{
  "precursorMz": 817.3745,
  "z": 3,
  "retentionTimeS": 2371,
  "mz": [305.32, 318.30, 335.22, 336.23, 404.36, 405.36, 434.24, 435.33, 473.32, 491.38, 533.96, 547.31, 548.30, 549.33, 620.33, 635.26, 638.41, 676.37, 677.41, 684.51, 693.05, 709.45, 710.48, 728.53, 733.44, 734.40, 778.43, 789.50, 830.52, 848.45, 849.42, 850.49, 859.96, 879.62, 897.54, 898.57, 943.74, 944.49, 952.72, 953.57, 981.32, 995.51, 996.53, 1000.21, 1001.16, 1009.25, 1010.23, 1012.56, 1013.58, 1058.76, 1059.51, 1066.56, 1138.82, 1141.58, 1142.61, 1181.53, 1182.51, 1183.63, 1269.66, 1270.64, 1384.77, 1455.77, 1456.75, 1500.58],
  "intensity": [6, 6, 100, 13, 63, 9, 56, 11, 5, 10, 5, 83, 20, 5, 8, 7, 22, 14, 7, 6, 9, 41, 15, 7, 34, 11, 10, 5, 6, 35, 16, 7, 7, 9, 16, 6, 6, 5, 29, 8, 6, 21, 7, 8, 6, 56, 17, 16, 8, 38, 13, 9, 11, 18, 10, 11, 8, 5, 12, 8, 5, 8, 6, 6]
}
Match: (itraq8)-VSFASTDEQDAM(ox)DGELVC(cam)R - 99%
PTMs: an iTRAQ 8-plex tag on the N-terminus, oxidation on M12 and carbamidomethylation on C18; Elemental formula: C93[13C]7H160N27[15N]O39S2; Mass error: -1.1 ppm; Share of listed intensity explained: 87%; Protein: Exportin 7 (Xpo7, F1LQM9); Position in protein: 509-527; Measured neutral mass: 2449.102 Da; Order not fixed by the main ion series: S5-T6
Fragment annotation: 335.22 (y2), 547.31 (y4), 404.36 (b1), 434.24 (y3), 1009.25 (b16 2+), 709.45 (b4), 1058.76 (b17 2+), 848.45 (y7), 733.44 (y6), 952.72 (b15 2+), 638.41 (b3), 995.51 (y8), 548.30 (y4 isotope), 1141.58 (b8), 897.54 (b6), 1012.56 (b7), 849.42 (y7 isotope), 710.48 (b4 isotope), 676.37 (y5), 1269.66 (b9), 734.40 (y6 isotope), 435.33 (y3 isotope), 1181.53 (y10), 1138.82 (b18 2+), 491.38 (b2), 778.43 (b5-H2O), 1142.61 (b8 isotope), 405.36 (b1 isotope), 1066.56 (y9), 693.05 (b10 2+), 620.33 (b3-H2O), 1270.64 (b9 isotope), 1000.21 (b16-H2O 2+), 1182.51 (y10 isotope), 1455.77 (b11), 1013.58 (b7 isotope), 996.53 (y8 isotope), 677.41 (y5 isotope), 728.53 (b11 2+), 635.26 (b9 2+), 1456.75 (b11 isotope), 898.57 (b6 isotope), 830.52 (y7-H2O), 1384.77 (b10), 533.96 (y9 2+), 473.32 (b2-H2O)

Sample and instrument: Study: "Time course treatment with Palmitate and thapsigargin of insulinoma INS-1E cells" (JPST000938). This one is from Rattus rattus. Sample conditions: material: INS-1E insulinoma cells; strain: INS-1E. Proteolysis: trypsin. Setup: LTQ Orbitrap Velos, CID. Fragment masses are of low resolution, good to about 0.5 m/z.